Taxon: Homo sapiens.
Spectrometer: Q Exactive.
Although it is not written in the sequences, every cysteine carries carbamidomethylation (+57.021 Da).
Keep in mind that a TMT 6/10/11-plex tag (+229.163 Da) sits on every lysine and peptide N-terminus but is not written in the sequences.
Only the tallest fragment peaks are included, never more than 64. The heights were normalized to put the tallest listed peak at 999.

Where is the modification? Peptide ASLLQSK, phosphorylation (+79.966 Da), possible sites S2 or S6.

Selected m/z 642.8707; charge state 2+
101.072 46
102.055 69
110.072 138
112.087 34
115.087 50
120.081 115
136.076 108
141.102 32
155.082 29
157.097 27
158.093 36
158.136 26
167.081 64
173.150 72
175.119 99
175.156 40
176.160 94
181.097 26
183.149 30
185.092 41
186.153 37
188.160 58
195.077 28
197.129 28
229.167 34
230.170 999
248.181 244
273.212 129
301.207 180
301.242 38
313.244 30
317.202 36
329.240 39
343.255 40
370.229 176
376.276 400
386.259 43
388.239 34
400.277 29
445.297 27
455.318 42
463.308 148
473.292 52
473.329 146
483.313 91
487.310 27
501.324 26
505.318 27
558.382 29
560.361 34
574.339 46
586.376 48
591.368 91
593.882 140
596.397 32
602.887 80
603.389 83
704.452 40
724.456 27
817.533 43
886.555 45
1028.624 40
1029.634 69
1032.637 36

The modified site is S2, giving AS(ph)LLQSK. Ion(s) y2 at 463.308, y3 at 591.368 and y5 at 817.533: match for S2, no match for S6.

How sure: 99%
Annotated peaks:
101.07  immonium Q
230.17  tag ion
273.21  a1
301.21  b1
370.23  b2-H3PO4
376.28  y1
445.30  y2-H2O
463.31  y2
483.31  b3-H3PO4
574.34  y3-NH3
591.37  y3
593.88  parent-H3PO4(2+)
596.40  b4-H3PO4
704.45  y4
724.46  b5-H3PO4
817.53  y5
886.56  y6-H3PO4